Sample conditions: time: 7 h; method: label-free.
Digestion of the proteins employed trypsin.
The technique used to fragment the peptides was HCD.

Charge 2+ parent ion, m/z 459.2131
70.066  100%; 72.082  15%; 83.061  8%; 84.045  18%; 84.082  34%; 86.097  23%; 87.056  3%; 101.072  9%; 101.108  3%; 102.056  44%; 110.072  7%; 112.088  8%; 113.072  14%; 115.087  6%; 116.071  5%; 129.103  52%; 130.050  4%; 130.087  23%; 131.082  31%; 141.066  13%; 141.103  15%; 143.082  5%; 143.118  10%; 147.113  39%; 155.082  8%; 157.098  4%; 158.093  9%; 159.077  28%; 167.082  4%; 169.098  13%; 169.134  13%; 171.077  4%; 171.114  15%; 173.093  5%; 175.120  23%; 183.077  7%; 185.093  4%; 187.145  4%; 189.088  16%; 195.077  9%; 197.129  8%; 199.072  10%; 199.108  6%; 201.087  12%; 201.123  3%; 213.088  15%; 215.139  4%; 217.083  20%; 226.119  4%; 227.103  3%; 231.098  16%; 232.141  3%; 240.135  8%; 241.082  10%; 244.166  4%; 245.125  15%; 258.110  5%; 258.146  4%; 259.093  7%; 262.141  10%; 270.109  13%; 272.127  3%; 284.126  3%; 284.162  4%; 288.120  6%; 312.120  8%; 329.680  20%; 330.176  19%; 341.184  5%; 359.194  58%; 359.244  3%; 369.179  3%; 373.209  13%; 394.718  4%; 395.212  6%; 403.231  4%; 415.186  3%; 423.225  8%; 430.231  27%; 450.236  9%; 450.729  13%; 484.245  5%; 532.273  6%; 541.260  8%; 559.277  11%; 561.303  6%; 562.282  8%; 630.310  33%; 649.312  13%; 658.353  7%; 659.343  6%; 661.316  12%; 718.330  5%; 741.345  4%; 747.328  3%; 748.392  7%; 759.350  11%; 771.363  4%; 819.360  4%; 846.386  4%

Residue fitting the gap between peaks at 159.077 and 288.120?
The gap comes to 129.043. The residue that fits is glutamate (E), residue mass 129.043.

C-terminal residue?
That is lysine (K).

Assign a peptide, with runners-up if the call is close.
ASEAEAPDK, 99%

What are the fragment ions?
| m/z | ion |
|---|---|
| 147.113 | y1 |
| 262.141 | y2 |
| 359.194 | y3 |
| 430.231 | y4 |
| 559.277 | y5 |
| 630.310 | y6 |
| 759.350 | y7 |
| 846.386 | y8 |
| 159.077 | b2 |
| 288.120 | b3 |
| 129.103 | y1-H2O |
| 130.087 | y1-NH3 |
| 341.184 | y3-H2O |
| 541.260 | y5-H2O |
| 741.345 | y7-H2O |
| 415.186 | y8-NH3++ |
| 141.066 | b2-H2O |
| 270.109 | b3-H2O |
| 131.082 | a2 |
| 272.127 | internal-AEA |
| 284.126 | internal-APD |
| 369.179 | internal-AEAP |
| 70.066 | immonium P |
| 84.045 | immonium E-H2O |
| 84.082 | immonium K-NH3 |
| 101.108 | immonium K |
| 102.056 | immonium E |

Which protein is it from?
CDKN2A-interacting protein (CDKN2AIP, Q9NXV6), residues 230 to 238.